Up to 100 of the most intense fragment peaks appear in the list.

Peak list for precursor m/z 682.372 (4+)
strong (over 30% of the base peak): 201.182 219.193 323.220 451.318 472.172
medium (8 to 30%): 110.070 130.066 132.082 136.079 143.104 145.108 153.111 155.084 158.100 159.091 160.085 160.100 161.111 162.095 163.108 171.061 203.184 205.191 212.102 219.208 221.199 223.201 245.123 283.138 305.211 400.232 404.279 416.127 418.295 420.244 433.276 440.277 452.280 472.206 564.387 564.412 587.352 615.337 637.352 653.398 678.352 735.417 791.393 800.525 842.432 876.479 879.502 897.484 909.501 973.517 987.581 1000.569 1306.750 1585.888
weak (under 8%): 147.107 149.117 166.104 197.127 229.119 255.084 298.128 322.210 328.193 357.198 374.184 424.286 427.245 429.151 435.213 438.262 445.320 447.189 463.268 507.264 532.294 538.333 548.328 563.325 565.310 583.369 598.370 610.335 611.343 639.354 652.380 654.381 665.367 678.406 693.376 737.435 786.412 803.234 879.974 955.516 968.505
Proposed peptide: [+304.2054]-FYPGQAPSLAENFAEHVLK[+304.2054]
Match probability: 0.90
Formula: C113[13C]14H192N30[15N]2O34 | Organism: Mus musculus | Stretches of unproven order: P3-Q5, P7-E15, H16-V17
Ion assignments: 451.318: y_1+; 615.337: b_2+; 136.079: imm. Y; 305.211: whole tag; 587.352: a_2+; 897.484: b_5+; 110.070: imm. H; 452.280: b_1+; 800.525: y_4+; 564.412: y_2+; 879.974: y_13++; 424.286: a_1+; 968.505: b_6+

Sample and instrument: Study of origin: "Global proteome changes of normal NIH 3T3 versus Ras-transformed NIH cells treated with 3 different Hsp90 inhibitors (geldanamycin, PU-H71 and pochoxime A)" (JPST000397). The sample analysed here came from Mus musculus. An isogenic pair of normal and Ras-transformed NIH-3T3 mouse fibroblasts was used to test how three chemically different Hsp90 inhibitors (geldanamycin, PU-H71, pochoxime A) change the proteome, and whether transformed cells are more sensitive. Cells were treated at IC25 doses or with DMSO for 24 h, and the eight conditions were multiplexed with iTRAQ 8-plex in three biological experiments, each fractionated before LC-MS/MS. Recorded for this sample: material: cultured fibroblast cells; time: 24 h treatment; medium: DMEM with 10% fetal bovine serum; mixed in run: normal NIH-3T3 and Ras-transformed NIH-3T3 cells treated with vehicle (DMSO), geldanamycin, PU-H71 or pochoxime A. Digestion: trypsin. The mass spectrometer used for acquisition was TripleTOF 5600.